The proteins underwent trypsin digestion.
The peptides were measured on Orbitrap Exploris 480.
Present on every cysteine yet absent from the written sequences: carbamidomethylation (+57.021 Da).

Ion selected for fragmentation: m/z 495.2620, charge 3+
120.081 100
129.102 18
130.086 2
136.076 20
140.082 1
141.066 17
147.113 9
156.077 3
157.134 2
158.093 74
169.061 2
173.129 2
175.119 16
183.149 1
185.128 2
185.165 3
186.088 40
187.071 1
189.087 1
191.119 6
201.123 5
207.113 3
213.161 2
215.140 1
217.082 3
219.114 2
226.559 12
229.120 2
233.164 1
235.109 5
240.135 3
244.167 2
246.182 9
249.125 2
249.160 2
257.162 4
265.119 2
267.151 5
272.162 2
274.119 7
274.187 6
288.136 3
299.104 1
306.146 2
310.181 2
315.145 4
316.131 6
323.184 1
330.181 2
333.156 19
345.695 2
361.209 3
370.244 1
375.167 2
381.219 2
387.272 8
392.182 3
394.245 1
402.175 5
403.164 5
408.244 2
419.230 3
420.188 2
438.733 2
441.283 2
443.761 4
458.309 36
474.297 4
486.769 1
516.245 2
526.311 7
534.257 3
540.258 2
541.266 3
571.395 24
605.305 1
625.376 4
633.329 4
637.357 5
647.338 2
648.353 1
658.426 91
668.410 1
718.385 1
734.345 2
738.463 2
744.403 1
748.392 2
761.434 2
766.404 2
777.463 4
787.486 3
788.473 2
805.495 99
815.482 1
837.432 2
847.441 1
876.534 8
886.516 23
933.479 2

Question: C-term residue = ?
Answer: K = lysine.

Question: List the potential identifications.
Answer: FEKELAEYLDVK
ID confidence: 99%

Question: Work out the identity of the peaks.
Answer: 147.113 = y1, 246.182 = y2, 361.209 = y3, 474.297 = y4, 637.357 = y5, 766.404 = y6, 837.432 = y7, 534.257 = b4, 647.338 = b5, 718.385 = b6, 129.102 = y1-H2O, 130.086 = y1-NH3, 310.181 = y5-H2O++, 748.392 = y6-H2O, 933.479 = y8-NH3, 516.245 = b4-H2O, 249.125 = a2, 392.182 = internal YLD, 120.081 = immonium F, 136.076 = immonium Y
Another precursor seems to contribute: NAFSIAIVR (2+), giving 175.119 = y1, 186.088 = b2, 274.187 = y2, 333.156 = b3, 387.272 = y3, 420.188 = b4, 458.309 = y4, 571.395 = y5, 658.426 = y6, 805.495 = y7, 876.534 = y8